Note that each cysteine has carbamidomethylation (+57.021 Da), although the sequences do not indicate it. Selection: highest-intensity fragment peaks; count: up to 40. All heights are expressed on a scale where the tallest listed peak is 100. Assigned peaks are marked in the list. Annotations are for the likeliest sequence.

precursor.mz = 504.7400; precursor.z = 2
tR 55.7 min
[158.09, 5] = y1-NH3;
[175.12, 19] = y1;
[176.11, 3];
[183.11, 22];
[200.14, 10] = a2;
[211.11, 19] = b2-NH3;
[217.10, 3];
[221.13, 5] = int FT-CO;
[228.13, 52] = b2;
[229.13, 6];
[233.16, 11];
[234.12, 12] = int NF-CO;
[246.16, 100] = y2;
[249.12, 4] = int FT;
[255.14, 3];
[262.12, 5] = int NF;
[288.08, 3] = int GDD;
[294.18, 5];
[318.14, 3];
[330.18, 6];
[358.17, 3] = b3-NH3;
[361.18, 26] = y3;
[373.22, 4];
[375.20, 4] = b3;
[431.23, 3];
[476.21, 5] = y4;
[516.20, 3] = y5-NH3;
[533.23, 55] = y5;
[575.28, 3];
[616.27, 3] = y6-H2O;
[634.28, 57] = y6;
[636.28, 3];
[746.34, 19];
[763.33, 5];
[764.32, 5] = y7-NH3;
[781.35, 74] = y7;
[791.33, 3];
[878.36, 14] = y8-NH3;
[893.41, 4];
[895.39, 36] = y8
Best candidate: INFTGDDAR [very high, 99%]
PTMs: none
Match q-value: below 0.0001
Protein match: DNA gyrase subunit B (gyrB, Q5LWU8)
Location: 316-324
Precursor neutral mass: 1007.465 Da
Stretches of unproven order: none
Further peaks fit a co-eluting peptide: LFGNSDTPR [z=2] - y3 373.22, y5 575.28, y7 746.34, y8 893.41

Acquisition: Species in the dataset: Alteromonas macleodii and Ruegeria pomeroyi DSS-3. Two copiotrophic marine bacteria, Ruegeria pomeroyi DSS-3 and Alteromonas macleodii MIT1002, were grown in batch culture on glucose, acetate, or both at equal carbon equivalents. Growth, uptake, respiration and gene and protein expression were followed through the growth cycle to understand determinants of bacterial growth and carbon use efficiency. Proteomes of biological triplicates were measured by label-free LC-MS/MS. Conditions of this sample: strain: DSS-3; material: cells; medium: acetate. The peptides result from digestion with trypsin. Instrument used: Orbitrap Fusion.